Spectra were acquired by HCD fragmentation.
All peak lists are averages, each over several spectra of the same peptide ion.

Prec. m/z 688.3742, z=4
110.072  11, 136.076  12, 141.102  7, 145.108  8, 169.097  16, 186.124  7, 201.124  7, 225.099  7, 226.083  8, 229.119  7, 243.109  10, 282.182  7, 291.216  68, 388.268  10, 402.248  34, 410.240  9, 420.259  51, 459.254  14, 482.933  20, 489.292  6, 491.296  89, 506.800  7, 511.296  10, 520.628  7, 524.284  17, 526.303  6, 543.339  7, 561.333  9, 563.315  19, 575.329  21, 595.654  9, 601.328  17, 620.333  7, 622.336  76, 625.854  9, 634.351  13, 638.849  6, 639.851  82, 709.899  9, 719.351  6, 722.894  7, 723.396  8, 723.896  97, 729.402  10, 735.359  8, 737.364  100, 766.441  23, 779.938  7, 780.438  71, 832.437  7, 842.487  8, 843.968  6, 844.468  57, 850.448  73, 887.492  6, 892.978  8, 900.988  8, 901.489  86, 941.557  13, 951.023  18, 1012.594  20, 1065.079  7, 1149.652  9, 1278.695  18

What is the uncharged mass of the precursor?
(m/z − 1.00728) × 4 = 2749.468 Da.

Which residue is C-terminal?
It is lysine (K).

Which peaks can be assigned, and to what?
immonium H (110.07) | PA-CO internal (141.10) | tag ion (145.11) | PA internal (169.10) | LD-CO internal (201.12) | LD internal (229.12) | QN internal (243.11) | PAI internal (282.18) | y1 (291.22) | y2-H2O (402.25) | PAIQ internal (410.24) | y2 (420.26) | b11^3 (459.25) | b12^3 (482.93) | y3 (491.30) | b8^2 (506.80) | b13^3 (520.63) | PAIQN internal (524.28) | b3 (543.34) | b14^3 (563.32) | b9^2 (575.33) | b15^3 (601.33) | y4 (622.34) | b16^3 (634.35) | b10^2 (639.85) | y5-H2O (719.35) | b12^2 (723.90) | b5 (729.40) | y5 (737.36) | b13^2 (780.44) | y6-H2O (832.44) | b6 (842.49) | b14^2 (844.47) | y6 (850.45) | b15-NH3^2 (892.98) | b15^2 (901.49) | b7 (941.56) | b16^2 (951.02) | b8 (1012.59) | b18^2 (1065.08) | b9 (1149.65) | b10 (1278.70)

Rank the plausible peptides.
[iTRAQ4plex]-RLEGELVAHEPAIQNVLDMAEK[iTRAQ4plex] (high)

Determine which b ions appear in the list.
b3, b5, b6, b7, b8, b9, b10, b11, b12, b13, b14, b15, b16 and b18.